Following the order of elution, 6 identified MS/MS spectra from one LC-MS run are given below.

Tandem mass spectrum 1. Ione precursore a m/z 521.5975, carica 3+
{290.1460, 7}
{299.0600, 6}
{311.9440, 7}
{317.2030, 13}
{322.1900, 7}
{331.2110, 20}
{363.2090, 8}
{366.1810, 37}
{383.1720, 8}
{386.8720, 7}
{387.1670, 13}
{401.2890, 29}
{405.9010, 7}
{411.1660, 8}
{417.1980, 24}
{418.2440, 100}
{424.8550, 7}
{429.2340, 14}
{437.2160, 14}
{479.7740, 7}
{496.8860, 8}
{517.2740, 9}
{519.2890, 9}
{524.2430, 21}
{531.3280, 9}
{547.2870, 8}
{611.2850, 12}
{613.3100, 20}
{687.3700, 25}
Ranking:
- LDHASSPNKRFYQ, very likely, 90%
Chemical formula: C69H103N21O21
Backbone bonds with an ion: 5 of 12
Organism: Camelus dromedarius
Peaks accounted for: 366.1810 = b3, 383.1720 = int HASS, 411.1660 = int DHAS, 437.2160 = b4, 524.2430 = b5, 611.2850 = b6, 613.3100 = y4

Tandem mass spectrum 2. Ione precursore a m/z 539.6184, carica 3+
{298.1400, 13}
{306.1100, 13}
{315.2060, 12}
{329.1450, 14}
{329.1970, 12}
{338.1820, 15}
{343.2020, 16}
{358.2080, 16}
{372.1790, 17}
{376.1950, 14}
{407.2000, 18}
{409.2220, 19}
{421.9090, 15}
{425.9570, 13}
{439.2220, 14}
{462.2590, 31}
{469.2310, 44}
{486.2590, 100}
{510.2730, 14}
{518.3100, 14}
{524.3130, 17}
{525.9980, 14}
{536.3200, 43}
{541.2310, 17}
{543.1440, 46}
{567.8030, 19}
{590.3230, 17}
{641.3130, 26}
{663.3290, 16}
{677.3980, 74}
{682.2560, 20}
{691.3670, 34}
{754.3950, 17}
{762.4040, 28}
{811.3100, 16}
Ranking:
- MTTVHAITATQKTVD, very likely, 90%
Chemical formula: C68H117N19O24S
Backbone bonds with an ion: 6 of 14
Peaks accounted for: 462.2590 = y4, 590.3230 = y5, 641.3130 = b6, 691.3670 = y6, 754.3950 = b7, 762.4040 = y7

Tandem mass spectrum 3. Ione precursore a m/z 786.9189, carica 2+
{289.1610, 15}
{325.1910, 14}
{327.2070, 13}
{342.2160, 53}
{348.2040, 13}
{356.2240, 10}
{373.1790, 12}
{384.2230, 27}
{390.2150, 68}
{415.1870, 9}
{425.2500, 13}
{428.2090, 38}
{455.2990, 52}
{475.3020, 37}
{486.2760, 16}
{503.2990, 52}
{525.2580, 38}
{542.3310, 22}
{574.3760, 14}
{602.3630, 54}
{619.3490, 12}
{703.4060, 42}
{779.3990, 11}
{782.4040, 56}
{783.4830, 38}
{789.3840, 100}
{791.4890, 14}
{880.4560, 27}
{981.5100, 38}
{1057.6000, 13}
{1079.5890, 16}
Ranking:
- NKVISELNGKNIED, very likely, 90%
Chemical formula: C66H113N19O25
Backbone bonds with an ion: 4 of 13
Peaks accounted for: 325.1910 = b3-NH3, 342.2160 = b3, 384.2230 = b7-NH3²⁺, 455.2990 = b4, 542.3310 = b5, 789.3840 = y7

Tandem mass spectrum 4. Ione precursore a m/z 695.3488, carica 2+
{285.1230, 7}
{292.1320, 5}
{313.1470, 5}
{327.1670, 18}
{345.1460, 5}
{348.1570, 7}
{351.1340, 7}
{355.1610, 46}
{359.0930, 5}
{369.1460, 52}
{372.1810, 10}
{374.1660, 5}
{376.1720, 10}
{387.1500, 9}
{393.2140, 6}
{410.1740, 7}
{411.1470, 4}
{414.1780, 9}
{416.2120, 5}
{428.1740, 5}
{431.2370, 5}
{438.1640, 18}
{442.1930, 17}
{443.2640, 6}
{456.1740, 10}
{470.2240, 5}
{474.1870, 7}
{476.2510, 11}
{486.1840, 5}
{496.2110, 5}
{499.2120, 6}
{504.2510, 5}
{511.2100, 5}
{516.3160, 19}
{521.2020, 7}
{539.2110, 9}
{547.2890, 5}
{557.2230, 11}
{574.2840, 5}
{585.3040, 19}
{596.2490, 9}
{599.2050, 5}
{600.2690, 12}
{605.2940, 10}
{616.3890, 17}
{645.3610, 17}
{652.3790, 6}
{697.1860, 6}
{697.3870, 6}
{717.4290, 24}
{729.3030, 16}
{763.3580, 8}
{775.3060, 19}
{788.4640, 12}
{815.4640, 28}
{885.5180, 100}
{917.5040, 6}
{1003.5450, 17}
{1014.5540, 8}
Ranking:
- EEQSTGLEREVL, very likely, 90%
Chemical formula: C57H96N16O24
Backbone bonds with an ion: 5 of 11
Organism: Camelus dromedarius
Peaks accounted for: 369.1460 = b3-H2O, 374.1660 = int QSTG, 387.1500 = b3, 456.1740 = b4-H2O, 474.1870 = b4, 516.3160 = y4, 557.2230 = b5-H2O, 645.3610 = y5, 815.4640 = y7, 1003.5450 = y9

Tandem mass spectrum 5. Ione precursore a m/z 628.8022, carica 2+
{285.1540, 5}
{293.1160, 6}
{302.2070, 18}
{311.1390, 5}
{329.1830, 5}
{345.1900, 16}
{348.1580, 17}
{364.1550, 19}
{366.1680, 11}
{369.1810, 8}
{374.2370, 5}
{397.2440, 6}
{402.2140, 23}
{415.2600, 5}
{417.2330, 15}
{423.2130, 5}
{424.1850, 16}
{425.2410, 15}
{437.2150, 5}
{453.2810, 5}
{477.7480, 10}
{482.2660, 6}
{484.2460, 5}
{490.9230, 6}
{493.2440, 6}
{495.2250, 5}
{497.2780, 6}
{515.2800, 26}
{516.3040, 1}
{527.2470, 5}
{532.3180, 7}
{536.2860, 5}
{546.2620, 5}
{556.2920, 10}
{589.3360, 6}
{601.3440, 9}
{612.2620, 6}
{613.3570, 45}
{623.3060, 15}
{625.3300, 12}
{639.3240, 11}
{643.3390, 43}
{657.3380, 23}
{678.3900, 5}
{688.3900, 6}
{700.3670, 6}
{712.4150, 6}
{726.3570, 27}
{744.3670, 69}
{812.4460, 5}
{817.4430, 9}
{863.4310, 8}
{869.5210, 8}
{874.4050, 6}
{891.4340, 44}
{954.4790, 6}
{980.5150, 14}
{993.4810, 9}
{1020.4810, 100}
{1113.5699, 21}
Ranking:
- TSRGPGTSFEFA, near certain, 99%
Chemical formula: C55H81N15O19
Backbone bonds with an ion: 7 of 11
Organism: Camelus dromedarius
Peaks accounted for: 345.1900 = b3, 348.1580 = y3-H2O, 364.1550 = int SFE, 366.1680 = y3, 402.2140 = b4, 437.2150 = b9-H2O²⁺, 495.2250 = y4-H2O, 556.2920 = b6, 639.3240 = b7-H2O, 657.3380 = b7, 726.3570 = b8-H2O, 744.3670 = b8, 874.4050 = b9-NH3, 891.4340 = b9, 1020.4810 = b10

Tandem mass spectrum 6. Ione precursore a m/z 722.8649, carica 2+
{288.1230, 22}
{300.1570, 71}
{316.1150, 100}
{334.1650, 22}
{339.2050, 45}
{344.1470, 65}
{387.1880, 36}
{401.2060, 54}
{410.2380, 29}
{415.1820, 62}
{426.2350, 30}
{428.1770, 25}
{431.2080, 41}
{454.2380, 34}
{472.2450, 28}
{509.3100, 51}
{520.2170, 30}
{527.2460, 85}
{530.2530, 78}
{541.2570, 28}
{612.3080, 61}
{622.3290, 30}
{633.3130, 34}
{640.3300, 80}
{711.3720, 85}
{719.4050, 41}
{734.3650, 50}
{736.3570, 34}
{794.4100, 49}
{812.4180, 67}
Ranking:
- VDSPQLATLADEVS, very likely, 90%
Chemical formula: C61H101N15O25
Backbone bonds with an ion: 6 of 13
Organism: Camelus dromedarius
Peaks accounted for: 300.1570 = int LAD, 316.1150 = int ADE, 334.1650 = y3, 339.2050 = int PQL, 344.1470 = int DEV, 401.2060 = int TLAD, 415.1820 = int ADEV, 426.2350 = int SPQL, 428.1770 = int DSPQ, 520.2170 = y5, 527.2460 = b5, 622.3290 = b6-H2O, 633.3130 = y6, 640.3300 = b6, 711.3720 = b7, 734.3650 = y7, 794.4100 = b8-H2O, 812.4180 = b8

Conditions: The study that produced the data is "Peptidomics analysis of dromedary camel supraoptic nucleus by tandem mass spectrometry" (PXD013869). The sample comes from Camelus dromedarius. Proteolytic digestion was not part of the sample preparation. The data come from impact HD.